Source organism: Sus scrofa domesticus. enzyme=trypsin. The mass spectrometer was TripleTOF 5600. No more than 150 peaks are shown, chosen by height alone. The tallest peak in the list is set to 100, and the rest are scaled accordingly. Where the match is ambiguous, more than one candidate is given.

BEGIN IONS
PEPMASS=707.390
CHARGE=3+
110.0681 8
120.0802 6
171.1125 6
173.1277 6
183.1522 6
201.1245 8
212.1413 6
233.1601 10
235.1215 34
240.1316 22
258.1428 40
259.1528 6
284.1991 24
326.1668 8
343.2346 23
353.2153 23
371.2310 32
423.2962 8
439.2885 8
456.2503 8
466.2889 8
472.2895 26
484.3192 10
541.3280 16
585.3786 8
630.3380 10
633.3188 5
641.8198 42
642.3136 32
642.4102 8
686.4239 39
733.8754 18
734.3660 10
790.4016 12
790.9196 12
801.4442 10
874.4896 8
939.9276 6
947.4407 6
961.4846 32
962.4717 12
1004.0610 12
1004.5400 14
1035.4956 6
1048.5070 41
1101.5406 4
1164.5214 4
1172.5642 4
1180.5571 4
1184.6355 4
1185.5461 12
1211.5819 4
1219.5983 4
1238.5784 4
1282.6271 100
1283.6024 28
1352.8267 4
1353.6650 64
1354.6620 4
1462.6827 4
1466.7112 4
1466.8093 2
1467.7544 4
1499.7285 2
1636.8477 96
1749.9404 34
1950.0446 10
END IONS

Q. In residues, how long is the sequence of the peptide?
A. 20 residues long.

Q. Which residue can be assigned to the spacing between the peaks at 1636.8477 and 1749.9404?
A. The gap comes to 113.0927. The residue that fits is leucine or isoleucine (L/I), residue mass 113.0841.

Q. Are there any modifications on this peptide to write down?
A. Yes. Modification entry: carbamidomethylation on C13.

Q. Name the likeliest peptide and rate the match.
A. IGSLLGLLAPHSC[+57.0215]DTLPSIR, probability 0.99

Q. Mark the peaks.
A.
* 171.1125 = b2
* 173.1277 = internal-SL-CO
* 201.1245 = internal-SL
* 235.1215 = internal-PH
* 240.1316 = b3-H2O
* 258.1428 = b3
* 284.1991 = internal-LLG
* 343.2346 = a4
* 353.2153 = b4-H2O
* 371.2310 = b4
* 472.2895 = y4
* 484.3192 = b5
* 541.3280 = b6
* 585.3786 = y5
* 641.8198 = y11++
* 686.4239 = y6
* 733.8754 = y13++
* 790.4016 = y14++
* 801.4442 = y7
* 961.4846 = y8
* 1048.5070 = y9
* 1185.5461 = y10
* 1282.6271 = y11
* 1353.6650 = y12
* 1354.6620 = y12 M+1
* 1636.8477 = y15
* 1749.9404 = y16
* 1950.0446 = y18

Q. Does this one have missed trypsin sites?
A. None present.